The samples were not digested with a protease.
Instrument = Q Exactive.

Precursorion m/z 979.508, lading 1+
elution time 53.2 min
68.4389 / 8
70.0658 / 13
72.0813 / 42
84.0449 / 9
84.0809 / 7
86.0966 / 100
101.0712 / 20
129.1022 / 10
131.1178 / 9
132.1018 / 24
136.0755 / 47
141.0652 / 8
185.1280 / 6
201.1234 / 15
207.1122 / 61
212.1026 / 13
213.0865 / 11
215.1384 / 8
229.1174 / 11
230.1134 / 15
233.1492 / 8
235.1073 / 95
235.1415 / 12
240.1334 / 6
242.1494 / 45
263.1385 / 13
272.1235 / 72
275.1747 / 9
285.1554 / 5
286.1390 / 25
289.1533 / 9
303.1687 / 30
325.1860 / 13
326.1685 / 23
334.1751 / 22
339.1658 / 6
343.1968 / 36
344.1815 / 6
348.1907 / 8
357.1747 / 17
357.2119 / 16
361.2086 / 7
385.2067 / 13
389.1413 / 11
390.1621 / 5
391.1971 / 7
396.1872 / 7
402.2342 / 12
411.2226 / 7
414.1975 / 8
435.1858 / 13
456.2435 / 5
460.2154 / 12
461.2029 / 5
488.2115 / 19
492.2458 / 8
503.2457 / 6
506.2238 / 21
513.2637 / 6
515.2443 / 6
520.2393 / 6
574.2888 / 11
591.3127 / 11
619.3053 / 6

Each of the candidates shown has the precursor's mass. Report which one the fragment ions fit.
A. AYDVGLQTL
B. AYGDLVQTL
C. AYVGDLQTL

C

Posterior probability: 99%
Peak annotations:
m/z 86.0966: imm L/I
m/z 235.1073: b2+
m/z 272.1235: internal VGD
m/z 207.1122: a2+
m/z 136.0755: imm Y
m/z 242.1494: internal LQ
m/z 72.0813: imm V
m/z 343.1968: y3-H2O+
m/z 286.1390: internal GDL
m/z 132.1018: y1+
m/z 334.1751: b3+
m/z 506.2238: b5+
m/z 101.0712: imm Q
m/z 488.2115: b5-H2O+
m/z 357.1747: internal DLQ
m/z 230.1134: internal QT
m/z 201.1234: internal DL-CO
m/z 263.1385: internal YV
m/z 385.2067: internal VGDL
m/z 212.1026: internal QT-H2O
m/z 435.1858: internal YVGD
m/z 235.1415: internal YV-CO
m/z 229.1174: internal DL
m/z 591.3127: a6+
m/z 84.0449: imm Q-NH3
m/z 233.1492: y2+
m/z 414.1975: internal GDLQ
m/z 215.1384: y2-H2O+
m/z 391.1971: b4+
m/z 361.2086: y3+
m/z 619.3053: b6+